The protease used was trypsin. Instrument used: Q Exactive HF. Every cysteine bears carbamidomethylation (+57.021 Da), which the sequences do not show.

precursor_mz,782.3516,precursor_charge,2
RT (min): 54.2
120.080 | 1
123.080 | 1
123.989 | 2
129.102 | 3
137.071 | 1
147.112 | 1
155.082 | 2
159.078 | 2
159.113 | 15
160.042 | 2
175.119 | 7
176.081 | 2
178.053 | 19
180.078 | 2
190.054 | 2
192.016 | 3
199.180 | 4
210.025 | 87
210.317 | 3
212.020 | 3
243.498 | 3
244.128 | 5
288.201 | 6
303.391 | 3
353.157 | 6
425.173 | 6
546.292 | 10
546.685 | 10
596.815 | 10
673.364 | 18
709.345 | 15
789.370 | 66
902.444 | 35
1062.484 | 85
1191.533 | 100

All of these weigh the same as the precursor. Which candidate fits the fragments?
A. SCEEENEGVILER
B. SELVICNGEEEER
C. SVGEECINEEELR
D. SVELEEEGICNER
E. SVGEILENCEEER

Choice C, SVGEECINEEELR.

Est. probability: 99%
Fragment assignments: a2 159.113 | y1 175.119 | b3 244.128 | y2 288.201 | y4 546.292 | y6 789.370 | y7 902.444 | y8 1062.484 | y9 1191.533